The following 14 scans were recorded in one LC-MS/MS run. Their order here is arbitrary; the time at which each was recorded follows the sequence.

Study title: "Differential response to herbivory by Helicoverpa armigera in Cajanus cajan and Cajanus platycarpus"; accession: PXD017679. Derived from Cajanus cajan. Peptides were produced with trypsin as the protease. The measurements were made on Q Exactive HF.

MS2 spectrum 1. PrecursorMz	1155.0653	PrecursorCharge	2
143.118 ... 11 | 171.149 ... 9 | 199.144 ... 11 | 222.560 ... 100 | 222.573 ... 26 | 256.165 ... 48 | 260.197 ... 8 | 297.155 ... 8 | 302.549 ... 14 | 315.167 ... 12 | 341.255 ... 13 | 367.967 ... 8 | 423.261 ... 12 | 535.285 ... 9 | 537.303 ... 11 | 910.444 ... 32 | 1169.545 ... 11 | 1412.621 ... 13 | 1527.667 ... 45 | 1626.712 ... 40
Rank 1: VVGINSIVDENC[Carbamidomethyl]VNQMNYLK [near certain, 99%]
Matched peaks:
a2 171.149
b2 199.144
b3 256.165
y2 260.197
INS-H2O internal 297.155
INS internal 315.167
y3 423.261
y4 537.303
y7 910.444
y9 1169.545
y11 1412.621
y12 1527.667
y13 1626.712
RT: 87.7 min

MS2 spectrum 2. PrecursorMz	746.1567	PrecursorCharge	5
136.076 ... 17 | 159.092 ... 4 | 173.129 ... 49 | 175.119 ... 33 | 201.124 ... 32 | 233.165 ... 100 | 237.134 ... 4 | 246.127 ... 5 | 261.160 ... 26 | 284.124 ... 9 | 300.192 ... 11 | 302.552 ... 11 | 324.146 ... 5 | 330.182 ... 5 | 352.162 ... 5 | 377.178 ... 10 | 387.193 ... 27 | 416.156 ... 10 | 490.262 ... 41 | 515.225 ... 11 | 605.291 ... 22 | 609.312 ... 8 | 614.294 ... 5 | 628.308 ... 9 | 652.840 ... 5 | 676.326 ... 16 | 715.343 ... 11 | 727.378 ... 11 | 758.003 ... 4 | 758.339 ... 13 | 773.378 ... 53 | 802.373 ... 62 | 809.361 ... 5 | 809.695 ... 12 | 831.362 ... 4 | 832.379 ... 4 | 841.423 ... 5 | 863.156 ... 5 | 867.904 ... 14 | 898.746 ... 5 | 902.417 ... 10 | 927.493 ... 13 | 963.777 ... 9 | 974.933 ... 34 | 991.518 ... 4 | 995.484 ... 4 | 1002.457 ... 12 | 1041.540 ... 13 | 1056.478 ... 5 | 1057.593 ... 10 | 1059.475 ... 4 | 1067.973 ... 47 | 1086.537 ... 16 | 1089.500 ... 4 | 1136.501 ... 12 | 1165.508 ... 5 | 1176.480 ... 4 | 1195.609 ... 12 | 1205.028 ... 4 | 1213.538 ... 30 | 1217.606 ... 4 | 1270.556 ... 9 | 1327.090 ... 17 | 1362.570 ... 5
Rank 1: FLSIVYDHVINPGHWTEDMRDDALEPADLSDR [near certain, 99%]
Matched peaks:
imm(Y) 136.076
imm(W) 159.092
LS-CO internal 173.129
y1 175.119
LS internal 201.124
a2 233.165
HV internal 237.134
b2 261.160
PAD internal 284.124
SIV internal 300.192
HW internal 324.146
b3-H2O 330.182
DHV internal 352.162
y3 377.178
y7(2+) 387.193
YDH internal 416.156
y4 490.262
VYDH internal 515.225
y5 605.291
y6 676.326
y19(3+) 758.003
y7 773.378
y14(2+) 802.373
y21(3+) 809.361
y21(3+)+i 809.695
y8 902.417
y25(3+) 963.777
y17(2+) 974.933
y27(3+) 1056.478
y18(2+) 1067.973
y10 1086.537
y28(3+) 1089.500
y19(2+) 1136.501
y21-NH3(2+) 1205.028
y21(2+) 1213.538
y22(2+) 1270.556
y23(2+) 1327.090
RT: 97.1 min

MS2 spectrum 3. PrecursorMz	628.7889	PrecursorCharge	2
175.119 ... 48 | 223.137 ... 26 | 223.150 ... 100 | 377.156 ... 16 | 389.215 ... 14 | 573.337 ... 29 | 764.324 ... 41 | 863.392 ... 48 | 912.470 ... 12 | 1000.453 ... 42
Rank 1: QQHVMEDVDR [near certain, 99%]
Matched peaks:
y1 175.119
b3-NH3 377.156
y3 389.215
y6 764.324
y7 863.392
y8 1000.453
RT: 27.8 min

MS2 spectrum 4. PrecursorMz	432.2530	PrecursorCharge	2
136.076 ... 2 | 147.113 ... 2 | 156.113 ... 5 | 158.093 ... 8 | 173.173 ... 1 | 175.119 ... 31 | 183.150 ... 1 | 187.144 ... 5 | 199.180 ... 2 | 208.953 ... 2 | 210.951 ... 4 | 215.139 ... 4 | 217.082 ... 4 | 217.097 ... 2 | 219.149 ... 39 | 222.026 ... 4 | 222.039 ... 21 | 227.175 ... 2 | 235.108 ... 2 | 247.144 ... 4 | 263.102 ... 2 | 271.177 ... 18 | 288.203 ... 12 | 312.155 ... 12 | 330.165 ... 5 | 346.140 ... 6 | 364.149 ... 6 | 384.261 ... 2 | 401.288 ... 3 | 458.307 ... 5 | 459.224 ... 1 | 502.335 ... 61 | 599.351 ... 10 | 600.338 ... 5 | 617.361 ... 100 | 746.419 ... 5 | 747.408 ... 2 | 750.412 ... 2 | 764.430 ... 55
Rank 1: VFDTILR [near certain, 99%]
Matched peaks:
y1-NH3 158.093
y1 175.119
TI-CO internal 187.144
IL-CO internal 199.180
TI internal 215.139
DT internal 217.082
a2 219.149
IL internal 227.175
FD-CO internal 235.108
b2 247.144
FD internal 263.102
y2-NH3 271.177
y2 288.203
DTI-H2O internal 312.155
DTI internal 330.165
FDT-H2O internal 346.140
FDT internal 364.149
y3-NH3 384.261
y3 401.288
y4 502.335
y5-H2O 599.351
y5-NH3 600.338
y5 617.361
y6-H2O 746.419
y6-NH3 747.408
y6 764.430
RT: 66.9 min

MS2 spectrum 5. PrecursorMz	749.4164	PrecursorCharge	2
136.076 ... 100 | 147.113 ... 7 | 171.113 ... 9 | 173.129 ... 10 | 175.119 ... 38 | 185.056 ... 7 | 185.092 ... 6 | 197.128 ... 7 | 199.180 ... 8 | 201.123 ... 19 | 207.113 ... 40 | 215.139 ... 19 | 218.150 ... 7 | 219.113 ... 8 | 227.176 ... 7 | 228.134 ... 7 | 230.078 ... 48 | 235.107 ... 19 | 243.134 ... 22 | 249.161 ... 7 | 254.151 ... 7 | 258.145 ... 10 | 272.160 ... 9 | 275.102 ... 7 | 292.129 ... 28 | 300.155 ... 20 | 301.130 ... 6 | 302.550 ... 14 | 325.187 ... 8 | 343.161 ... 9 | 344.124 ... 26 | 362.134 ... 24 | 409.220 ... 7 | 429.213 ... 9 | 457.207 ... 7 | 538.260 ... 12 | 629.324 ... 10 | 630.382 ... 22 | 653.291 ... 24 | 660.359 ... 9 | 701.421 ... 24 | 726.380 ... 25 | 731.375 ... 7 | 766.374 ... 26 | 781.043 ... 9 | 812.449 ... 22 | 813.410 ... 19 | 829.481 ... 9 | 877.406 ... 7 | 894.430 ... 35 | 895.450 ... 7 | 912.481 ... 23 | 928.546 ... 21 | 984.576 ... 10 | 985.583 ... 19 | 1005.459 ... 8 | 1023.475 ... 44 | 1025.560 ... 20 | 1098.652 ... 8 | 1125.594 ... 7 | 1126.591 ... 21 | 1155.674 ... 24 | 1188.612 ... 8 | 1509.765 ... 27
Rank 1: DNLGGLVQAGIEIAK [near certain, 99%]
Matched peaks:
y1 147.113
y2-NH3 201.123
y2 218.150
LGG internal 228.134
b2 230.078
GIE internal 300.155
b3 343.161
b5 457.207
y6 630.382
y7 701.421
y8-NH3 812.449
y8 829.481
y9 928.546
y11 1098.652
y12 1155.674
Probable second peptide in the scan: YAGMLEYDGELKLPSHYLVSPPEIDR (4+, m/z 748.87): y1 175.119, b2 235.107, b3 292.129, y5 629.324, y6 726.380, y7 813.410, y8 912.481, y9 1025.560, y13 1509.765
RT: 92.9 min

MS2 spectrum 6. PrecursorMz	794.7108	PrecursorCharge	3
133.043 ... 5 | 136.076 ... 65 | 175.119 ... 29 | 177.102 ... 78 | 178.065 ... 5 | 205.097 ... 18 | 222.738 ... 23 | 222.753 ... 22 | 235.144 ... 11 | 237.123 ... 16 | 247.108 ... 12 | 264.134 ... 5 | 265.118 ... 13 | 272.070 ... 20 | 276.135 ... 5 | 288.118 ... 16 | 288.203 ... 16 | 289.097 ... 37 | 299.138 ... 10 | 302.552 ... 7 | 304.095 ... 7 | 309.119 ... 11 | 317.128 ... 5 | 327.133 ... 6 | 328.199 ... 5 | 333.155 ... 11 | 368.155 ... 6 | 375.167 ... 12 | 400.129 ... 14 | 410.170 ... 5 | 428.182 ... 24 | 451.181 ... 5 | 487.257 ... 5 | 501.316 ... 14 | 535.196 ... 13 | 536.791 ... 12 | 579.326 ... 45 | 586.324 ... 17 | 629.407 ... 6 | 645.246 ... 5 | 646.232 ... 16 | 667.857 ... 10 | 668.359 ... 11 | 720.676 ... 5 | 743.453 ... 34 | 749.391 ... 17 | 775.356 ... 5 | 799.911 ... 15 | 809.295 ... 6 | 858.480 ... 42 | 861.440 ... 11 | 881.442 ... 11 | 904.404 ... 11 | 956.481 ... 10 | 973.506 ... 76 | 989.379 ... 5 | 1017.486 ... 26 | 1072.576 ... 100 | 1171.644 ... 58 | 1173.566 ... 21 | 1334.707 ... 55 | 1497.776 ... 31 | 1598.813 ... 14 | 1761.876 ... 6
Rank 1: GFQC[Carbamidomethyl]QYTYYVVDDNKNVLR [near certain, 99%]
Matched peaks:
imm(C(cam)) 133.043
imm(Y) 136.076
y1 175.119
a2 177.102
b2 205.097
YT-CO internal 237.123
YT-H2O internal 247.108
YT internal 265.118
FQ internal 276.135
y2 288.203
QC[Carbamidomethyl] internal 289.097
YY-CO internal 299.138
YY internal 327.133
b3 333.155
YTY-H2O internal 410.170
YTY internal 428.182
y8(2+) 487.257
y4 501.316
y9(2+) 536.791
y10(2+) 586.324
y5 629.407
y11(2+) 667.857
y11(2+)+i 668.359
y6 743.453
y12(2+) 749.391
y13(2+) 799.911
y7 858.480
y14(2+) 881.442
y8-NH3 956.481
y8 973.506
y9 1072.576
y10 1171.644
y11 1334.707
y12 1497.776
y13 1598.813
y14 1761.876
RT: 72.0 min

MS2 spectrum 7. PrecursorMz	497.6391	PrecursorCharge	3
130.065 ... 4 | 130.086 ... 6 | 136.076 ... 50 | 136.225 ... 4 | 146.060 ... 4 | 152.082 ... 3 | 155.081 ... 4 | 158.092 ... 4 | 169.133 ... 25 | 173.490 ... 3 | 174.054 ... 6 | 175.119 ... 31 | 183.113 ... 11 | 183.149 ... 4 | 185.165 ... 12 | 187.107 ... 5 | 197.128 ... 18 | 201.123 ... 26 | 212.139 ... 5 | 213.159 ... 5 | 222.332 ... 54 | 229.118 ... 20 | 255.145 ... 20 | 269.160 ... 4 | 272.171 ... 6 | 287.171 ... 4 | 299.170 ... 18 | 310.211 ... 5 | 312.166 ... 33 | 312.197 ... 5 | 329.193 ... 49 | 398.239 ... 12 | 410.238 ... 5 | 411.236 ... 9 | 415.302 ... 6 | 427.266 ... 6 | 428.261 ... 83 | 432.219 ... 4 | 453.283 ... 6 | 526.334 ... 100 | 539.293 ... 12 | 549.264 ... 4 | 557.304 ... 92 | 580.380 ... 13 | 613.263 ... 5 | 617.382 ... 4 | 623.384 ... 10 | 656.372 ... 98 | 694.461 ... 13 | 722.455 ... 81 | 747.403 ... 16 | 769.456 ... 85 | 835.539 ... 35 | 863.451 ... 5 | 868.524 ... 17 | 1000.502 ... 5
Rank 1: KQGLVPVIVEVGPR [near certain, 99%]
Matched peaks:
GP internal 155.081
y1-NH3 158.092
VP-CO internal 169.133
y1 175.119
LV-CO internal 185.165
VP internal 197.128
VE-CO internal 201.123
LV internal 213.159
VE internal 229.118
y2-NH3 255.145
y2 272.171
QGL internal 299.170
LVP internal 310.211
y3-NH3 312.166
b6(2+) 312.197
y3 329.193
QGLV internal 398.239
b4-NH3 410.238
y4-NH3 411.236
b4 427.266
y4 428.261
b5 526.334
y5-H2O 539.293
y5 557.304
b6 623.384
y6 656.372
a7 694.461
b7 722.455
y7 769.456
b8 835.539
y8 868.524
RT: 73.7 min

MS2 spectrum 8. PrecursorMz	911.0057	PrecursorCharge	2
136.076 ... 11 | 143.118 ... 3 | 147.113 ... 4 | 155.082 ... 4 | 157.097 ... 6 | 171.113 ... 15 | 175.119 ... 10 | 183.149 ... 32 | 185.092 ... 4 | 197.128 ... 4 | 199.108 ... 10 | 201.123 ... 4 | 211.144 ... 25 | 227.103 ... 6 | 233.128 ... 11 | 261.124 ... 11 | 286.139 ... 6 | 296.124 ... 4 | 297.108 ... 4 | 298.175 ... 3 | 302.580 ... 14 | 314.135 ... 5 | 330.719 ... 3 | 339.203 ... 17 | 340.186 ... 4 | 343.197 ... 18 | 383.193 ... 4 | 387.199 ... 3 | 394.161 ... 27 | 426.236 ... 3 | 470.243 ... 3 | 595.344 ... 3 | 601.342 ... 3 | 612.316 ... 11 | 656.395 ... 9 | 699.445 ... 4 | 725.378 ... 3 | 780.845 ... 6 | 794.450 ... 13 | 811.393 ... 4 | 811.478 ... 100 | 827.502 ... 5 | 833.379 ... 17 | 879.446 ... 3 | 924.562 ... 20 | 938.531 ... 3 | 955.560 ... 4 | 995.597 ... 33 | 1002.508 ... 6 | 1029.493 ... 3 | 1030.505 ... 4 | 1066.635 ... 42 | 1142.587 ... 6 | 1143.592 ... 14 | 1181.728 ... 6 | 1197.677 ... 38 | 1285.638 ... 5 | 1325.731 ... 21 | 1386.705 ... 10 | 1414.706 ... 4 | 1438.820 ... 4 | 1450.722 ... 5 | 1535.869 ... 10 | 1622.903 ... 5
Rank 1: TPSPIQMAAIPLGLQQR [near certain, 99%]
Matched peaks:
PS-CO internal 157.097
a2 171.113
y1 175.119
PI-CO internal 183.149
PS internal 185.092
b2 199.108
PI internal 211.144
b3 286.139
SPI internal 298.175
PIQ internal 339.203
b4 383.193
SPIQ internal 426.236
PIQM internal 470.243
y5 601.342
PIQMAA internal 612.316
y7-NH3 794.450
y7 811.478
b9-H2O 879.446
y8 924.562
y9 995.597
y10 1066.635
y11 1197.677
y12 1325.731
y13 1438.820
y14 1535.869
y15 1622.903
Probable second peptide in the scan: LNPDTVLLQQSPLALAK (2+, m/z 911.03): y1 147.113, y7 699.445, y8 827.502, y9 955.560, y11 1181.728
RT: 95.7 min

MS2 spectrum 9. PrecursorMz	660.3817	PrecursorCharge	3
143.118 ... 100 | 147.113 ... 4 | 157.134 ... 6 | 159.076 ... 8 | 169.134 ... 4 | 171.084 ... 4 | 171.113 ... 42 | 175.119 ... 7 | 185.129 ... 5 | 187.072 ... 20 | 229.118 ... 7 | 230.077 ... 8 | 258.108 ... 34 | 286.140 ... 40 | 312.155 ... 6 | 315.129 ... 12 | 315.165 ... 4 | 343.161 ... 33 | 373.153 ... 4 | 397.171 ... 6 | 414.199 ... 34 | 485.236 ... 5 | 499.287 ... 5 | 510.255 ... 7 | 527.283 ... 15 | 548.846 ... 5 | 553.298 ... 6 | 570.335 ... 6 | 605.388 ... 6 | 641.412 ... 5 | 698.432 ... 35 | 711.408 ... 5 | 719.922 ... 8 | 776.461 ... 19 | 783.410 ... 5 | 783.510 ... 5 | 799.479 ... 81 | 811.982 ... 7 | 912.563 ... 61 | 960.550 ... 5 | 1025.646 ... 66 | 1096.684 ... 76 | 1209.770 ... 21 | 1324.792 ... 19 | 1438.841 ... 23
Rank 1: GLDAAINDLALITGQRPIK [near certain, 99%]
Matched peaks:
a2 143.118
y1 147.113
AI-CO internal 157.134
TG internal 159.076
b2 171.113
AI internal 185.129
DA internal 187.072
LD internal 229.118
ND internal 230.077
DAA internal 258.108
b3 286.140
IND internal 343.161
AIND internal 414.199
y10(2+) 548.846
y11(2+) 605.388
y5 641.412
y6 698.432
y13-NH3(2+) 711.408
y13(2+) 719.922
y14(2+) 776.461
y7 799.479
y15(2+) 811.982
y8 912.563
y9 1025.646
y10 1096.684
y11 1209.770
y12 1324.792
y13 1438.841
RT: 101.0 min

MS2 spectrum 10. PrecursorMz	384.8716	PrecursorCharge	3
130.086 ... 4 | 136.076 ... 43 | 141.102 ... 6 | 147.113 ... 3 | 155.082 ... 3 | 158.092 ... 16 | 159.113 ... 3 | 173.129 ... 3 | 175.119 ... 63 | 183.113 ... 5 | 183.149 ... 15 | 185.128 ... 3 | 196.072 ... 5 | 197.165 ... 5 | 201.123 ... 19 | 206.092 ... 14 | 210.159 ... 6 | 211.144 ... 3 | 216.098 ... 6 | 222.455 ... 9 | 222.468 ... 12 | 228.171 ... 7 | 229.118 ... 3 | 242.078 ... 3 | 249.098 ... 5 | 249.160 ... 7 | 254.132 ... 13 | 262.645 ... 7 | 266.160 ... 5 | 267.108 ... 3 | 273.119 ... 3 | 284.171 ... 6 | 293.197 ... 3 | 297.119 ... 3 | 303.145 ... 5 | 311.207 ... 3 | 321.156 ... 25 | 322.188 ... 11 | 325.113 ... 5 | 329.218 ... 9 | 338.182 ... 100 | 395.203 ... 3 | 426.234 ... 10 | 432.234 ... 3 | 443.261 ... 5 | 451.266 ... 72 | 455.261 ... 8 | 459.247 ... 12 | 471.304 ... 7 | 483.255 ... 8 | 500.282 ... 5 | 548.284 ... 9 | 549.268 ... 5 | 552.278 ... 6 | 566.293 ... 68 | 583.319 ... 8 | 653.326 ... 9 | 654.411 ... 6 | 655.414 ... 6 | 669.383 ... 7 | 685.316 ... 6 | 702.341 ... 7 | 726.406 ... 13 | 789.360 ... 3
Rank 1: KVTNGSDLYR [near certain, 99%]
Matched peaks:
imm(Y) 136.076
y1-NH3 158.092
VT-CO internal 173.129
y1 175.119
VT-H2O internal 183.113
VT internal 201.123
b2-H2O 210.159
b2-NH3 211.144
TN internal 216.098
b2 228.171
DL internal 229.118
TNG internal 273.119
b3-H2O 311.207
y2-NH3 321.156
b3 329.218
y2 338.182
b4-NH3 426.234
b4 443.261
y3 451.266
b5-NH3 483.255
b5 500.282
y4-H2O 548.284
y4-NH3 549.268
y4 566.293
y5 653.326
b7-NH3 685.316
b7 702.341
RT: 27.3 min

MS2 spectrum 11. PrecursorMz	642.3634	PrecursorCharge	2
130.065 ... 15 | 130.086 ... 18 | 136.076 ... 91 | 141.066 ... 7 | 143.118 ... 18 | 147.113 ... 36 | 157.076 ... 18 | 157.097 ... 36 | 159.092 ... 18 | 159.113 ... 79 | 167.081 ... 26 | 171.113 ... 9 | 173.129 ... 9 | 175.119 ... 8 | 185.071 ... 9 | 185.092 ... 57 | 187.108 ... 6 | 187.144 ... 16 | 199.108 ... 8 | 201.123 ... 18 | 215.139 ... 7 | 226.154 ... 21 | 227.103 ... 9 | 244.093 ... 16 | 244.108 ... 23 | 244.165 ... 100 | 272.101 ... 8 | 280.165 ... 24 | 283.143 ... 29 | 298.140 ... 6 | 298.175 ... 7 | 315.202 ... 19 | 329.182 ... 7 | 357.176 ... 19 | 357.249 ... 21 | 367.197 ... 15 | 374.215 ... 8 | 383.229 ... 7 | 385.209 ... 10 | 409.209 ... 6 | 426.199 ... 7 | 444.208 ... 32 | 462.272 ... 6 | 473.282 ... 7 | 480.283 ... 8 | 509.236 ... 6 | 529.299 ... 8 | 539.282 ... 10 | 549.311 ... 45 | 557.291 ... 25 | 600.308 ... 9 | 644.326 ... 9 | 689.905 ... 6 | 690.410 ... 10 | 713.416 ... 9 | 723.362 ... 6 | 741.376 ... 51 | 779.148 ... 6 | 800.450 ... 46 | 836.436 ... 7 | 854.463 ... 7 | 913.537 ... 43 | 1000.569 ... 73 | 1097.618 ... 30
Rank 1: SVPSLSLQDIPK [near certain, 99%]
Matched peaks:
y1-NH3 130.086
y1 147.113
a2 159.113
b2 187.108
y2-H2O 226.154
y2 244.165
PSL-H2O internal 280.165
PSL internal 298.175
SLQ internal 329.182
LQD internal 357.176
y3 357.249
PSLS internal 385.209
SLQD internal 444.208
y10(2+) 549.311
y6 713.416
y7 800.450
y8 913.537
y9 1000.569
y10 1097.618
RT: 77.9 min

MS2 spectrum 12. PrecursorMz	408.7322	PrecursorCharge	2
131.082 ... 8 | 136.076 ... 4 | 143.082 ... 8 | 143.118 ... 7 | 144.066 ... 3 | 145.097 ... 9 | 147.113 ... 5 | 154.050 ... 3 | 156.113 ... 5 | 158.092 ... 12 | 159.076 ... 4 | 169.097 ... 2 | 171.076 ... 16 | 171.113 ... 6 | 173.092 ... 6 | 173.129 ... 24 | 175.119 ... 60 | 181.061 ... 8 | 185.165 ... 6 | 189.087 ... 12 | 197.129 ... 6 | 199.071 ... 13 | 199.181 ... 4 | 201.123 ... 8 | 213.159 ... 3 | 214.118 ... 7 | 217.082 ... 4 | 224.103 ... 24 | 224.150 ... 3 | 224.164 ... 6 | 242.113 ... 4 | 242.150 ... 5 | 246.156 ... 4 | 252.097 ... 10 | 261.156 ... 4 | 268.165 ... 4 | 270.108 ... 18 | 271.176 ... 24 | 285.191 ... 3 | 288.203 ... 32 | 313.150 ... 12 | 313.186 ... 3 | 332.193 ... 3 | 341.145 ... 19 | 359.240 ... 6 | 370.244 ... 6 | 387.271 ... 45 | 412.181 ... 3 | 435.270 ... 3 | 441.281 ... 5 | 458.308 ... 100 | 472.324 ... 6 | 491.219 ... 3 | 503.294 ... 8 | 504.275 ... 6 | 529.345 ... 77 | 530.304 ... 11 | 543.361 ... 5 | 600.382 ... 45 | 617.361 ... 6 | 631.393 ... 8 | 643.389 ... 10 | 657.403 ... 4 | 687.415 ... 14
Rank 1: ESAAAVLR [near certain, 99%]
Matched peaks:
SA-CO internal 131.082
AA internal 143.082
AV-CO internal 143.118
y1-NH3 158.092
SA internal 159.076
AV internal 171.113
y1 175.119
VL-CO internal 185.165
a2 189.087
b2-H2O 199.071
VL internal 213.159
AAA internal 214.118
b2 217.082
AAV internal 242.150
b3-H2O 270.108
y2-NH3 271.176
y2 288.203
AAAV internal 313.186
b4-H2O 341.145
y3-NH3 370.244
y3 387.271
b5-H2O 412.181
y4-NH3 441.281
y4 458.308
y5 529.345
y6 600.382
y7 687.415
RT: 36.0 min

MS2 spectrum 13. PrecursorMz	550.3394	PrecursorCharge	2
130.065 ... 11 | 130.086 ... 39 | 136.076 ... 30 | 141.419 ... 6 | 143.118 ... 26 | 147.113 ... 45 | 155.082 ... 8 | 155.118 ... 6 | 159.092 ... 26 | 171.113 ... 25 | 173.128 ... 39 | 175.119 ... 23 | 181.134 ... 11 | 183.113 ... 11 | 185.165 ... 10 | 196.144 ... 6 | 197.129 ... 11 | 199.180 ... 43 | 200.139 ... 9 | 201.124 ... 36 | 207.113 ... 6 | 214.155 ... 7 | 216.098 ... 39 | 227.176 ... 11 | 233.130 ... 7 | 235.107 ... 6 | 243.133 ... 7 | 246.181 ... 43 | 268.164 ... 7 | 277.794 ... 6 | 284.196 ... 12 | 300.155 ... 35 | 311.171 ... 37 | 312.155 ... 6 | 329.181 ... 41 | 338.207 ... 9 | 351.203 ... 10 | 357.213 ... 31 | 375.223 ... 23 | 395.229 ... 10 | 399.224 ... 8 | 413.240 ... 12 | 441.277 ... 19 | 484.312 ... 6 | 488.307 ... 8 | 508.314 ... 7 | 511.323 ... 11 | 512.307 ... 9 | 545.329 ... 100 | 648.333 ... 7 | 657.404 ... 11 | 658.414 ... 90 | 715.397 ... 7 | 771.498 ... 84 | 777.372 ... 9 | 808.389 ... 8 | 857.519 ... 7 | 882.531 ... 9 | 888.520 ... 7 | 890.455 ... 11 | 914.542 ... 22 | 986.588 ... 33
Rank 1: LSQLLGIEVK [near certain, 99%]
Matched peaks:
y1-NH3 130.086
LG-CO internal 143.118
y1 147.113
LG internal 171.113
a2 173.128
b2-H2O 183.113
LL-CO internal 199.180
b2 201.124
SQ internal 216.098
LL internal 227.176
IE internal 243.133
y2 246.181
LLG internal 284.196
GIE internal 300.155
b3-H2O 311.171
b3-NH3 312.155
b3 329.181
y3-H2O 357.213
y3 375.223
GIEV internal 399.224
LGIE internal 413.240
y8-H2O(2+) 441.277
y4 488.307
y5 545.329
y6 658.414
y7 771.498
y8-NH3 882.531
y9 986.588
RT: 76.5 min

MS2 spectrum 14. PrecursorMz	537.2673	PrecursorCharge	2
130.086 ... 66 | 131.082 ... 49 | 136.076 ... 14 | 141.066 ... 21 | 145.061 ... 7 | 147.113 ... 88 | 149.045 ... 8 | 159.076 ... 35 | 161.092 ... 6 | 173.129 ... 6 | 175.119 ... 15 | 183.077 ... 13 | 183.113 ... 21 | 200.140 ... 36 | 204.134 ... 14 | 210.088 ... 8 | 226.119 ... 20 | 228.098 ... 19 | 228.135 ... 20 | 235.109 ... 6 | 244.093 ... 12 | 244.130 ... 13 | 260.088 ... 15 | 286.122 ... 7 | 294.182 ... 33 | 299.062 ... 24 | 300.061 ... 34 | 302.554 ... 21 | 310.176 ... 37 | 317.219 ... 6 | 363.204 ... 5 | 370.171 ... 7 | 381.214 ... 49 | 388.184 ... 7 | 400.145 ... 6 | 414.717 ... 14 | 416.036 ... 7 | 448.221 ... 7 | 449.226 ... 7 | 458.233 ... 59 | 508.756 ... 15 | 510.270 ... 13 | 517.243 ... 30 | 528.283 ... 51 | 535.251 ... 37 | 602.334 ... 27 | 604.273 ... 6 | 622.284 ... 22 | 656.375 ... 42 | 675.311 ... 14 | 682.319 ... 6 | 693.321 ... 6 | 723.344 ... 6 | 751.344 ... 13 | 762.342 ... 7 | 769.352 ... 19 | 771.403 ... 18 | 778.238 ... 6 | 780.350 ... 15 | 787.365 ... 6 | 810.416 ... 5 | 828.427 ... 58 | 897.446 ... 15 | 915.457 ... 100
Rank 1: GTSGDKFSFK [near certain, 99%]
Matched peaks:
y1-NH3 130.086
a2 131.082
b2-H2O 141.066
SG internal 145.061
y1 147.113
b2 159.076
b3-H2O 228.098
FS internal 235.109
DK internal 244.130
SGD internal 260.088
y2 294.182
y3-H2O 363.204
y3 381.214
SGDK internal 388.184
b5-H2O 400.145
y7(2+) 414.717
GDKF internal 448.221
y8-H2O(2+) 449.226
y8(2+) 458.233
y9(2+) 508.756
y4-H2O 510.270
y4 528.283
y5 656.375
b7-H2O 675.311
b7 693.321
b8-H2O 762.342
y6 771.403
b8 780.350
y7-H2O 810.416
y7 828.427
y8-H2O 897.446
y8 915.457
RT: 37.3 min